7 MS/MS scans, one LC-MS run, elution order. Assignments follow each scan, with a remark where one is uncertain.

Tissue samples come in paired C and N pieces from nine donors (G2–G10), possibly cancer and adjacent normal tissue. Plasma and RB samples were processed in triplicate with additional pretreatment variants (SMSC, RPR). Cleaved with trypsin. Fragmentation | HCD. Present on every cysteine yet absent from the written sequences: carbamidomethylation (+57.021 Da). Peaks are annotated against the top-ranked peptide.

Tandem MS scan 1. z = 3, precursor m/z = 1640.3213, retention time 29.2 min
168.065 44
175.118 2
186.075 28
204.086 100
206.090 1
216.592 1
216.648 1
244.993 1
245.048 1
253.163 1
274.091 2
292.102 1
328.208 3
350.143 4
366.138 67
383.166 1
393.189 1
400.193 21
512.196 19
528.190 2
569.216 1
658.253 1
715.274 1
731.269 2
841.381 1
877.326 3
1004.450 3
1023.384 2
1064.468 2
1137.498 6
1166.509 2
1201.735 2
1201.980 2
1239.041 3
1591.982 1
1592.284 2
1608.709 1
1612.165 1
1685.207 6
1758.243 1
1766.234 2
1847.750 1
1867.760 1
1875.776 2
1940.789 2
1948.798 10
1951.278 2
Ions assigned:
mz,ion
175.118,y1
393.189,y3
400.193,b3
841.381,b7
383.166,b3-NH3
168.065,HexNAc-2H2O oxonium
186.075,HexNAc-H2O oxonium
204.086,HexNAc oxonium
274.091,NeuAc-H2O oxonium
292.102,NeuAc oxonium
366.138,HexHexNAc oxonium
512.196,HexHexNAcFuc oxonium
528.190,Hex2HexNAc oxonium
1064.468,Y1++
1137.498,Y1+Fuc++
1239.041,Y2+Fuc++
Peptide candidates:
#1 RQDPASWN[Glycan:HexNAc7Hex7Fuc1NeuAc1]ETFAEMSR with an M+1 precursor (0.90)
Formula: C196H309N33O110S | Monoisotopic mass: 4916.9321 Da | Order taken from the database: R1-D3, P4-W7, N8-E13, M14-S15

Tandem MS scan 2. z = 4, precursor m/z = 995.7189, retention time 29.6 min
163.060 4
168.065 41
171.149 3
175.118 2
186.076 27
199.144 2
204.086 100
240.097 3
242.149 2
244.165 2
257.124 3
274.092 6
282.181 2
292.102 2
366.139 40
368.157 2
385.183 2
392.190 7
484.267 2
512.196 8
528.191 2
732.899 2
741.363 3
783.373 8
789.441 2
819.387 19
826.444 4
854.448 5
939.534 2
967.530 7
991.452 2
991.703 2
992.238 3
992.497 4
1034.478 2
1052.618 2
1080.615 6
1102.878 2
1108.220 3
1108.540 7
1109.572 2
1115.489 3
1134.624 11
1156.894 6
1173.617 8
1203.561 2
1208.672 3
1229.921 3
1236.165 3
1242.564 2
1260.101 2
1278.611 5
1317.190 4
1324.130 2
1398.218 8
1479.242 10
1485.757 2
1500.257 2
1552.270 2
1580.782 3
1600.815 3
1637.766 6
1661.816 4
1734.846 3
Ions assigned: no assignments
Peptide candidates: unidentified

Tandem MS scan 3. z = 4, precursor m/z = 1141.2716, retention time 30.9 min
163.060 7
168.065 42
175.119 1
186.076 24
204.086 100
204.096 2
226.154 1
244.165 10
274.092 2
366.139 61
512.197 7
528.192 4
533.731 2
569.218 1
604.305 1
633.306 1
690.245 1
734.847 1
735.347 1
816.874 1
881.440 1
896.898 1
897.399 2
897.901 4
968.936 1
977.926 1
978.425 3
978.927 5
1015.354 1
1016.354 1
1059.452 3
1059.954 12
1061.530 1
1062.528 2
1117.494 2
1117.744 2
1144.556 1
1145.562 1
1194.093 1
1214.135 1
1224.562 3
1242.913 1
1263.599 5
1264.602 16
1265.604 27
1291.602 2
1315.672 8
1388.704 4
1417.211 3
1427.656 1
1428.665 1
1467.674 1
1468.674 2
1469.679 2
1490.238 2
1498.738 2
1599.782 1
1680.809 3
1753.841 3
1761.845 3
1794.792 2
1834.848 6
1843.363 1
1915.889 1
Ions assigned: no assignments
Peptide candidates: no peptide assigned

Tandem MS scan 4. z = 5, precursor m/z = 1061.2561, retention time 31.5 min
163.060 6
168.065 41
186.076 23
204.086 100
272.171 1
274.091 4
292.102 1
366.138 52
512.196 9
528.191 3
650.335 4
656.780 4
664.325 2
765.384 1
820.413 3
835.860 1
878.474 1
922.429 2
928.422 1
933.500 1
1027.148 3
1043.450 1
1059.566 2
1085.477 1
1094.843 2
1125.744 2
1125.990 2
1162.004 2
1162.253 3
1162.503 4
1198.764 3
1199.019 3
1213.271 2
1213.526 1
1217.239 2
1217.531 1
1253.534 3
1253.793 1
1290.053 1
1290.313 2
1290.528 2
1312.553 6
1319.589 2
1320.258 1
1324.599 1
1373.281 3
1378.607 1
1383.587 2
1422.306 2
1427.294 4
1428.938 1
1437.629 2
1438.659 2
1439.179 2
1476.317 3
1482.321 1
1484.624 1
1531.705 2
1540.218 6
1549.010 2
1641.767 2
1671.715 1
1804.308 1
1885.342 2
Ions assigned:
mz,ion
650.335,y6
928.422,y8
1043.450,y9
1312.553,y12
656.780,y12++
1383.587,y13
1484.624,y14
835.860,y15++
765.384,b8
878.474,b9
168.065,HexNAc-2H2O oxonium
186.076,HexNAc-H2O oxonium
204.086,HexNAc oxonium
274.091,NeuAc-H2O oxonium
292.102,NeuAc oxonium
366.138,HexHexNAc oxonium
512.196,HexHexNAcFuc oxonium
528.191,Hex2HexNAc oxonium
1027.148,Y1+++
1094.843,Y2+++
1540.218,Y1++
1641.767,Y2++
Peptide candidates:
#1 AEIHGGSLIN[Glycan:HexNAc5Hex6Fuc1NeuAc1]LTWTAPGDDYDHGTAHK with an M+1 precursor (0.90)
Formula: C219H338N42O109 | Monoisotopic mass: 5300.2197 Da | Order taken from the database: A1-L8, N10-T12, P16-D18, Y20-D21, H22-K27

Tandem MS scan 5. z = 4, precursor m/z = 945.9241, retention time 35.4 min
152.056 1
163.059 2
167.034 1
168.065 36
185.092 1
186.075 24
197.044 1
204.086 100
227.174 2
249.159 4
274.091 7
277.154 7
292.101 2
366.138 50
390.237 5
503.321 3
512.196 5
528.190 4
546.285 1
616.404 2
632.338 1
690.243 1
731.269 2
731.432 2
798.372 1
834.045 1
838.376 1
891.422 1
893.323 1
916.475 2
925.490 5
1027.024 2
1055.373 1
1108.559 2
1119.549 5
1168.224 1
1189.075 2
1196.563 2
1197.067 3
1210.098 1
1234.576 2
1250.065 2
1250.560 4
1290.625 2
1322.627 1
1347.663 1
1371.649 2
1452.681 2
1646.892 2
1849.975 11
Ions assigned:
mz,ion
916.475,y9
277.154,b2
390.237,b3
503.321,b4
616.404,b5
731.432,b6
249.159,a2
168.065,HexNAc-2H2O oxonium
186.075,HexNAc-H2O oxonium
204.086,HexNAc oxonium
366.138,HexHexNAc oxonium
512.196,HexHexNAcFuc oxonium
528.190,Hex2HexNAc oxonium
925.490,Y1++
1027.024,Y2++
1189.075,Y4++
1646.892,Y0
1849.975,Y1
227.174,internal-II
Peptide candidates:
#1 YIIILDPAISGNETK, glycosylated (about 2134 Da of glycan, composition uncertain) (0.90)

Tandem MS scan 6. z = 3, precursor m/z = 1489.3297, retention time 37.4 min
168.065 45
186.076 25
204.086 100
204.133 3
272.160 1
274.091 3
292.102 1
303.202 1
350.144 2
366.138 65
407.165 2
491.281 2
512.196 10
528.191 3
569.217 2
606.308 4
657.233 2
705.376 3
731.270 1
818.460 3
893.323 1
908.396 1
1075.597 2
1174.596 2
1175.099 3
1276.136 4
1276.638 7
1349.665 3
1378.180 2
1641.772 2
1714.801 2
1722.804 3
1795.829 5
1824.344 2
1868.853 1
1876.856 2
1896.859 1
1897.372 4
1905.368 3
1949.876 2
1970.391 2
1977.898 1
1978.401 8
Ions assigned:
mz,ion
204.133,y2
303.202,y3
491.281,y5
606.308,y6
705.376,y7
818.460,y8
1075.597,y11
272.160,b3
168.065,HexNAc-2H2O oxonium
186.076,HexNAc-H2O oxonium
204.086,HexNAc oxonium
366.138,HexHexNAc oxonium
512.196,HexHexNAcFuc oxonium
528.191,Hex2HexNAc oxonium
1174.596,Y0++
1276.136,Y1++
1175.099,Y0++ isotope
1276.638,Y1++ isotope
Peptide candidates:
#1 GLTLQNSQWMNGTVIVDSTVGK plus an N-glycan near 2118 Da; its composition is open (0.90)

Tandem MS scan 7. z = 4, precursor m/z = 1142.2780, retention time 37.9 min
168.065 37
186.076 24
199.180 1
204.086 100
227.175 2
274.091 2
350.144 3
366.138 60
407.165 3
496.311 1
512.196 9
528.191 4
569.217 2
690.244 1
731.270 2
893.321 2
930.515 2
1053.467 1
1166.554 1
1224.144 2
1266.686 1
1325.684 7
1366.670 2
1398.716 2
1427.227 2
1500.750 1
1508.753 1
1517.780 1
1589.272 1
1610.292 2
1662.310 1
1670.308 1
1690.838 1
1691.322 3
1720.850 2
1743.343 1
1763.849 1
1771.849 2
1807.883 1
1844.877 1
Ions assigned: no assignments
Peptide candidates: no reliable match